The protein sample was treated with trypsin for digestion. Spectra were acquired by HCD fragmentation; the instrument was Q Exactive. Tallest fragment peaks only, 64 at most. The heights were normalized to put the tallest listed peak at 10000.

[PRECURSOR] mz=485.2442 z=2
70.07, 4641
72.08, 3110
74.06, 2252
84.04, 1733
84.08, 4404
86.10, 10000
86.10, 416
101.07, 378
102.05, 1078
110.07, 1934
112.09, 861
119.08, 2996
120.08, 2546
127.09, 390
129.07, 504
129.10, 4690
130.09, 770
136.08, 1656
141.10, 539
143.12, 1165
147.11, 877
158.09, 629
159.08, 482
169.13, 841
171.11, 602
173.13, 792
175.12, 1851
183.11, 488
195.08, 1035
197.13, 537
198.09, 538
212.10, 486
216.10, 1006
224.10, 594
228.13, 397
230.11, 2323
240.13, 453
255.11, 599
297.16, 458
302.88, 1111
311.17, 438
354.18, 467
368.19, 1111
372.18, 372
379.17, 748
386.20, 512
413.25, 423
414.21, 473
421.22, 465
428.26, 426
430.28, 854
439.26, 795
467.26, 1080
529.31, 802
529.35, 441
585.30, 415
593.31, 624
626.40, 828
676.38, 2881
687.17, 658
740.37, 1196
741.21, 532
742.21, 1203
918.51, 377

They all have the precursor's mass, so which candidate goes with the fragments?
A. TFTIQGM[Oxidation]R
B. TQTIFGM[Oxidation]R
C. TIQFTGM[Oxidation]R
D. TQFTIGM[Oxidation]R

D, that is, TQFTIGM[Oxidation]R.

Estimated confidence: 95%
Matched peaks:
- 74.06: a1
- 84.04: Imm-Q-NH3
- 86.10: Imm-L/I
- 101.07: Imm-Q
- 112.09: Imm-R-NH3
- 120.08: Imm-F
- 158.09: y1-NH3
- 175.12: y1
- 212.10: b2-H2O
- 230.11: b2
- 297.16: y5^2
- 379.17: y3
- 428.26: y4-CH4SO
- 529.31: y5-CH4SO
- 593.31: y5
- 676.38: y6-CH4SO
- 740.37: y6